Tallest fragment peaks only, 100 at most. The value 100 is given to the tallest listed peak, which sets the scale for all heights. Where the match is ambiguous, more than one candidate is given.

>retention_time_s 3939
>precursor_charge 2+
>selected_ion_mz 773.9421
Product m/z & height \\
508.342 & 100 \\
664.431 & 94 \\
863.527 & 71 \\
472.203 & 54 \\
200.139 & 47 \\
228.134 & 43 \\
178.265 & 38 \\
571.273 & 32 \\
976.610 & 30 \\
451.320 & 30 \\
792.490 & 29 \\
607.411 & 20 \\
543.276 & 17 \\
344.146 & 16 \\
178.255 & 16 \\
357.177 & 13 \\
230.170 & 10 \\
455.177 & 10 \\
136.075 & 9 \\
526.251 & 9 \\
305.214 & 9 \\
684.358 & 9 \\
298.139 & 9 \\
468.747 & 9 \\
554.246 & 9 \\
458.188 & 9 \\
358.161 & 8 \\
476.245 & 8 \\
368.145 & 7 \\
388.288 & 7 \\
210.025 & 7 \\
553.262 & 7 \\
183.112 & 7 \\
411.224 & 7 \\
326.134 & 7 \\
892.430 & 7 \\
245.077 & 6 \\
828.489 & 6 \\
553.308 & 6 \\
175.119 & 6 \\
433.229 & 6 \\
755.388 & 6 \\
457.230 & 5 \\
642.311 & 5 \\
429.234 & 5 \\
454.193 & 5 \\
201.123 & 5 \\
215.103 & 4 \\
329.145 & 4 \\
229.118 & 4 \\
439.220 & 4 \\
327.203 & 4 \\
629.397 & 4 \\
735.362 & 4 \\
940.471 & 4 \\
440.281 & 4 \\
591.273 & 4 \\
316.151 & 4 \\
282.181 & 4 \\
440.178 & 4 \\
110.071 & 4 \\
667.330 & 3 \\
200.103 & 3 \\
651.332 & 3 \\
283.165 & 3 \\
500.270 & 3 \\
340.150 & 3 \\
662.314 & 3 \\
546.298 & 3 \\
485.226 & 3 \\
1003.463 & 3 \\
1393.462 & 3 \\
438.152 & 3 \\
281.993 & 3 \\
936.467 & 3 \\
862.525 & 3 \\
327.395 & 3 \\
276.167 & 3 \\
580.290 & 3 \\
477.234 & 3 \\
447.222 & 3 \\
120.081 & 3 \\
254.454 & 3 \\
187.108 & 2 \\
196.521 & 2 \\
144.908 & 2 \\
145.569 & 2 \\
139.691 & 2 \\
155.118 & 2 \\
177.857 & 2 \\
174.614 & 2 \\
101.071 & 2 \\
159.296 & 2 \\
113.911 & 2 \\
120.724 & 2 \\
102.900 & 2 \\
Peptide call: (ac)-AGTQQRAQGRK(tmtpro) (confidence 90%)
Mods: acetylation on the N-terminus and a TMTpro tag on K11
Calculated monoisotopic mass: 1545.8660 Da
Matched intensity: 25%
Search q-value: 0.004
Protein: Ras association and DIL domains (Radil, D3YUE9)
Organism: Mus musculus
Order not shown by the fragments: A1-R6
Fragment assignments: 101.071 is Imm-Q, 451.320 is y1+, 607.411 is y2+, 664.431 is y3+, 755.388 is b7+, 792.490 is y4+, 863.527 is y5+, 940.471 is b9+

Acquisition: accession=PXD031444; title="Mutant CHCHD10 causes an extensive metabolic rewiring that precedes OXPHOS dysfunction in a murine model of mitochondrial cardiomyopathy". Source organism: Mus musculus. Sample conditions: material: heart. Cleavage enzyme: trypsin. Fragmentation was carried out by HCD, with Orbitrap Fusion Lumos as the instrument.